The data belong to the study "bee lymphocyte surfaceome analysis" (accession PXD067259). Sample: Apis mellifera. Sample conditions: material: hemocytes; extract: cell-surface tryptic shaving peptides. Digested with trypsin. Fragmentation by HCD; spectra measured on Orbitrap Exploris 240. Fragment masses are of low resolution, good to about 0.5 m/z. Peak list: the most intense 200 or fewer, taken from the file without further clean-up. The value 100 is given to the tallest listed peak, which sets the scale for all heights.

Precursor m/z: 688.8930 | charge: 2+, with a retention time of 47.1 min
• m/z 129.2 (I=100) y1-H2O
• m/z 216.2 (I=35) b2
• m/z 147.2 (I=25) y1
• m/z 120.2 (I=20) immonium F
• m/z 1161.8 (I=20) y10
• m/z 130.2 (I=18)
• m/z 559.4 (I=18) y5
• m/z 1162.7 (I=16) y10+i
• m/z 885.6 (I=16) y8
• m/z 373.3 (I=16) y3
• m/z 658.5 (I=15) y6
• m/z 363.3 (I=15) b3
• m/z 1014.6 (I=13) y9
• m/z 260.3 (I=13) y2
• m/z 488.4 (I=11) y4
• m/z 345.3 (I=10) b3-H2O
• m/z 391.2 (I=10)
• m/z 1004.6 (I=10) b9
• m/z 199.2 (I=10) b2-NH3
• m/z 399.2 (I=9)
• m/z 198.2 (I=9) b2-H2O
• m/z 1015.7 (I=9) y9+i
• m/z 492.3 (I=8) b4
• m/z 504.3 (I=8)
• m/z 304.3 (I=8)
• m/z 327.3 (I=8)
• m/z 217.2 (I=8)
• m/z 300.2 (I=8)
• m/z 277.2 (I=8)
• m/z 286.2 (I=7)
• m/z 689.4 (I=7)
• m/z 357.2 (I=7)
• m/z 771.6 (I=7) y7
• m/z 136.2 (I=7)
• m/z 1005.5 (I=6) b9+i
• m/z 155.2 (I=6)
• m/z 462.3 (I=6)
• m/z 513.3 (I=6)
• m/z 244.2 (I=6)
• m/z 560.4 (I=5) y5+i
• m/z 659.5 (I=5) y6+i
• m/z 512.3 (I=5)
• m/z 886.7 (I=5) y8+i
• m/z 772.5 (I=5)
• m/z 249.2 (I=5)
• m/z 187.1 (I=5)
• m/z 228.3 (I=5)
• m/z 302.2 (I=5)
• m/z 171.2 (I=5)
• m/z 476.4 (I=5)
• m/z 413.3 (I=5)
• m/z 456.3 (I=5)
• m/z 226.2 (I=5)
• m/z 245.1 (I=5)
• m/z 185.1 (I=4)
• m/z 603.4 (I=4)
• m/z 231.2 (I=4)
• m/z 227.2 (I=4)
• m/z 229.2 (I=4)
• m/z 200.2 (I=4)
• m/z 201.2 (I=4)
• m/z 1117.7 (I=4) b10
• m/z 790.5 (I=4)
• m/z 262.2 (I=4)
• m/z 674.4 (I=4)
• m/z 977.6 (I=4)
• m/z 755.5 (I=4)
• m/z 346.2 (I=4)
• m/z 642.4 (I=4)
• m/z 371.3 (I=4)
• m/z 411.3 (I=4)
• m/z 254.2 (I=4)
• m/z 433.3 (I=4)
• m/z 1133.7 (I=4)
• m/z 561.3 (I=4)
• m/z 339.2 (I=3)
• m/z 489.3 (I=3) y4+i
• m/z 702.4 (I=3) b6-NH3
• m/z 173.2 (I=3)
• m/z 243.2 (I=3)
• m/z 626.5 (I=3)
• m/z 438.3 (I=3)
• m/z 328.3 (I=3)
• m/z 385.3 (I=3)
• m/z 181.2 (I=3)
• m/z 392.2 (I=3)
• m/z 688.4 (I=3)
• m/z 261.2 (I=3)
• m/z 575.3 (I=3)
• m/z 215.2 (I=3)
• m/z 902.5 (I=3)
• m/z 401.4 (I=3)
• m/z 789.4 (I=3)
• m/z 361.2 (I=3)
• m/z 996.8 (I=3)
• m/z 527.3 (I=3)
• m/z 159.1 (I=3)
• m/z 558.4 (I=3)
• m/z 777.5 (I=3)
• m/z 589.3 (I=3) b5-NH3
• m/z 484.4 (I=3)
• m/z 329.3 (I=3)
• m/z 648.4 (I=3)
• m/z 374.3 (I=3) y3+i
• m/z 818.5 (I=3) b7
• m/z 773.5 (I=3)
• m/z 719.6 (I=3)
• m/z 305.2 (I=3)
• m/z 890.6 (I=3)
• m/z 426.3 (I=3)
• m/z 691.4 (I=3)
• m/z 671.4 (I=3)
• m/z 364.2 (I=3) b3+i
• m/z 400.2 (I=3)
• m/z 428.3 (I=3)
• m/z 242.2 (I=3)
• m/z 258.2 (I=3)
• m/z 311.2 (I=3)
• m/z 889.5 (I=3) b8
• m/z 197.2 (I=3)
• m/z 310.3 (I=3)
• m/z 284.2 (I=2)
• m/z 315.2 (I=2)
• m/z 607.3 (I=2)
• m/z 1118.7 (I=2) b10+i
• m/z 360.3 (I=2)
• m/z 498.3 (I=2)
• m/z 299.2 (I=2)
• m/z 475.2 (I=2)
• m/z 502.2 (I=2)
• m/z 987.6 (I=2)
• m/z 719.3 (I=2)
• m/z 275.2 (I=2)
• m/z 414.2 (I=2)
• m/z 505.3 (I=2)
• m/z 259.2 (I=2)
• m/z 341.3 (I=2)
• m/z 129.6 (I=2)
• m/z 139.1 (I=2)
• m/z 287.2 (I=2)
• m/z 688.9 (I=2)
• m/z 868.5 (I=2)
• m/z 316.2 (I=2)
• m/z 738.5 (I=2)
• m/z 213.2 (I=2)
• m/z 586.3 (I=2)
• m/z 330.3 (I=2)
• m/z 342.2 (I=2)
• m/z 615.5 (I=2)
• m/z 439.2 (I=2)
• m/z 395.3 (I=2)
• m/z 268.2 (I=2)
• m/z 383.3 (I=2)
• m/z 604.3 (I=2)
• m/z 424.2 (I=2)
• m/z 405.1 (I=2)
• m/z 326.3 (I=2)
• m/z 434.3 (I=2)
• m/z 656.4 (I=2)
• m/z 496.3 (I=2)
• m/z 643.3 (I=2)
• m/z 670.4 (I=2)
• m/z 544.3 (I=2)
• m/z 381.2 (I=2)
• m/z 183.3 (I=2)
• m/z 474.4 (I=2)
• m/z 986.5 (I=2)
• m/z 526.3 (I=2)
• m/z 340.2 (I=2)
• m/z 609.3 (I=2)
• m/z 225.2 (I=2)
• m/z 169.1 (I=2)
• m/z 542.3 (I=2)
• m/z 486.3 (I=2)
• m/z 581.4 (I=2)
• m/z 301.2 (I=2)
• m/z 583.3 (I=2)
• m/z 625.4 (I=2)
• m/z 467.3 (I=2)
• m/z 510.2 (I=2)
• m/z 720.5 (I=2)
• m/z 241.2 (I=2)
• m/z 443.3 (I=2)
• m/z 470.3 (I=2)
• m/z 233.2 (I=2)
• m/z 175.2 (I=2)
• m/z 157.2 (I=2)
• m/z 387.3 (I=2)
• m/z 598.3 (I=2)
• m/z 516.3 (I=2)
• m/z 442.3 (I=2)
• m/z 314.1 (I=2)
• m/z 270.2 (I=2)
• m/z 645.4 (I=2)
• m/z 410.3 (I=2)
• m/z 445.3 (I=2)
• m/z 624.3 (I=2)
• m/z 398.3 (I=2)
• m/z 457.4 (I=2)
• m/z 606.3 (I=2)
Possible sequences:
* SKFENLVADLIK [very high]
Chemical formula: C63H105N15O19
Calculated monoisotopic mass: 1375.7711 Da
Explained intensity: 45%
Cleavages seen: 10 of 11
Protein match: Heat shock protein cognate 5 (408605, A0A7M6ULL9)
Residues: 355-366
Organism: Apis mellifera
Precursor neutral mass: 1375.771 Da